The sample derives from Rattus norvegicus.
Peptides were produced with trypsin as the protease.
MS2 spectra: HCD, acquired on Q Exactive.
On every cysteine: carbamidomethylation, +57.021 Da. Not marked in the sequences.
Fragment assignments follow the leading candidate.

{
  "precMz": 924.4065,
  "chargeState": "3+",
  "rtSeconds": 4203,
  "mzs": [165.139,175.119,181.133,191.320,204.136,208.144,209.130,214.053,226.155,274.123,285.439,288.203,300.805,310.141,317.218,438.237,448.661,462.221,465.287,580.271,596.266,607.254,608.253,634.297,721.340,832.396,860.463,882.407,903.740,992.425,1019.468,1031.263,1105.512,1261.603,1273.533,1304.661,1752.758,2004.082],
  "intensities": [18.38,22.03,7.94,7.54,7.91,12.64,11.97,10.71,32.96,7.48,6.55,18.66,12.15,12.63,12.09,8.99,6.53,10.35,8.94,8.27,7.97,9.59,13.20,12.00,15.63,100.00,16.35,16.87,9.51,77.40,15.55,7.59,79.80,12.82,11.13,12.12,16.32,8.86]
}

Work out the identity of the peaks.
ion	m/z
y1 +R	175.119
y2 +L	288.203
y3^2 +E	209.130
y5 +GC	634.297
y7 +PT	832.396
y8 +C	992.425
y9 +L	1105.512
y11 +GV	1261.603
y16	1752.758
y24^2	1273.533
b2 +KP	226.155
b4 +PD	438.237
b9	882.407
b10 +H	1019.468
b12^2 +GD	596.266
b2-H2O	208.144
int. LC	274.123
int. PPD	310.141

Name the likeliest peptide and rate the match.
- KPPDAGGCVHGDGDM(ox)GVLCPTGCELR - 99%

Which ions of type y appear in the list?
y1, y2, y3, y5, y7, y8, y9, y11, y16 and y24.

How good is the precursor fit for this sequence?
m/z calculated: 924.4050. Resulting error: +1.6 ppm.

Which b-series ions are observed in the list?
b2, b4, b9, b10 and b12.

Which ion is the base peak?
The peak at m/z 832.396 is the ion y7, which here means the last 7 residues (PTGCELR), charge 1+.